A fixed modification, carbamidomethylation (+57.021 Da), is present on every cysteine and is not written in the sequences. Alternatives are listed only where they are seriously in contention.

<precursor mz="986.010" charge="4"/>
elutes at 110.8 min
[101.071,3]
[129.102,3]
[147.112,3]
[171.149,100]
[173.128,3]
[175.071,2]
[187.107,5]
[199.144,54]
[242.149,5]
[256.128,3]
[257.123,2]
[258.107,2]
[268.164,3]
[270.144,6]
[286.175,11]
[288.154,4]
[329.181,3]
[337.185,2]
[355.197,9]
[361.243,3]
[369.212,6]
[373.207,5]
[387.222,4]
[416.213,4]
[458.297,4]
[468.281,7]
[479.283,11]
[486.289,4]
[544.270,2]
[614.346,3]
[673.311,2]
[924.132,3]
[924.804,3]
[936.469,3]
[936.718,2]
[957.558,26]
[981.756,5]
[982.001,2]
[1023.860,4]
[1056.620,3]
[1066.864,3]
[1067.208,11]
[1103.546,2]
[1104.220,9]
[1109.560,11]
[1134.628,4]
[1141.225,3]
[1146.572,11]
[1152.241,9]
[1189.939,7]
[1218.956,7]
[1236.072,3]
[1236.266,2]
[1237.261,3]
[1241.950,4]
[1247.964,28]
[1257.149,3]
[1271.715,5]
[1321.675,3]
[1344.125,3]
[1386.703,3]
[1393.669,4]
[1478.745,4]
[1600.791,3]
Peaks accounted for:
147.11 → y1
361.24 → y3
957.56 → y8
479.28 → y8(2+)
1056.62 → y9
1271.72 → y11
1134.63 → y19(2+)
924.13 → y23(3+)
1478.75 → y24(2+)
1023.86 → y25(3+)
1066.86 → y26(3+)
1109.56 → y27(3+)
1152.24 → y28(3+)
1189.94 → y29(3+)
1218.96 → y30(3+)
1247.96 → y31(3+)
199.14 → b2
286.18 → b3
373.21 → b4
486.29 → b5
614.35 → b6
129.10 → y1-18
268.16 → b3-18
355.20 → b4-18
468.28 → b5-18
171.15 → a2
458.30 → a5
175.07 → int. SS
187.11 → int. VS
242.15 → int. LQ
257.12 → int. QQ
258.11 → int. QE
270.14 → int. SSL-18
288.15 → int. SSL
329.18 → int. SLQ
387.22 → int. VSSL
416.21 → int. SSLQ
101.07 → imm(Q)
1067.21 → y26(3+) 13C
Proposed sequence: VVSSLQQEIWEEEDLNRKEIQDSQVPLEKETLK with an M+1 precursor (highly likely, 90%)
PTMs: none; Calculated monoisotopic mass: 3939.0113 Da; From protein: Nestin (NES, P48681); Position in protein: 515-547; Precursor neutral mass: 3940.011 Da (M+1 peak); Residues whose order the peaks leave open: E11-D14, L15-D22, S23-Q24, P26-E30, T31-L32

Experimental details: The analysed material came from Homo sapiens. The digesting enzyme was trypsin. The fragments were produced by HCD.